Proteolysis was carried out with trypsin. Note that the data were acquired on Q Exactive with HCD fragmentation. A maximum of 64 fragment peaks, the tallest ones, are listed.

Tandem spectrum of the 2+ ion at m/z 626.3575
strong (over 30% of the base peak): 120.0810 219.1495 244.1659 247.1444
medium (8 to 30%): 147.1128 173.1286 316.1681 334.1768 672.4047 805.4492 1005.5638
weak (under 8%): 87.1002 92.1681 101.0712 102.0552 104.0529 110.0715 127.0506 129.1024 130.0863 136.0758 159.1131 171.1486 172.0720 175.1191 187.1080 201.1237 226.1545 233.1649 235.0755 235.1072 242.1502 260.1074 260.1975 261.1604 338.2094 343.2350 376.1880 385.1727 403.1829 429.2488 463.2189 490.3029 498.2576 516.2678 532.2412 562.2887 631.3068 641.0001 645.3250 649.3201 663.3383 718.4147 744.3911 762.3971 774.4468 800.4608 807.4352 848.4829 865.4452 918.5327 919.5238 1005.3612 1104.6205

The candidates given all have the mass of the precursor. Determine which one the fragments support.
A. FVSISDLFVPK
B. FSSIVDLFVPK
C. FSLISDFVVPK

Candidate A.

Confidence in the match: very strong
Peak annotations: 120.0810 -> immonium F | 129.1024 -> y(1)-H2O | 130.0863 -> y(1)-NH3 | 147.1128 -> y(1) | 159.1131 -> VS-CO internal | 173.1286 -> SI-CO internal | 187.1080 -> VS internal | 201.1237 -> SI internal | 219.1495 -> a(2) | 226.1545 -> y(2)-H2O | 233.1649 -> LF-CO internal | 244.1659 -> y(2) | 247.1444 -> b(2) | 261.1604 -> LF internal | 316.1681 -> b(3)-H2O | 334.1768 -> b(3) | 343.2350 -> y(3) | 376.1880 -> DLF internal | 403.1829 -> SISD internal | 429.2488 -> b(4)-H2O | 463.2189 -> SDLF internal | 490.3029 -> y(4) | 631.3068 -> b(6)-H2O | 649.3201 -> b(6) | 718.4147 -> y(6) | 744.3911 -> b(7)-H2O | 762.3971 -> b(7) | 805.4492 -> y(7) | 918.5327 -> y(8) | 1005.5638 -> y(9)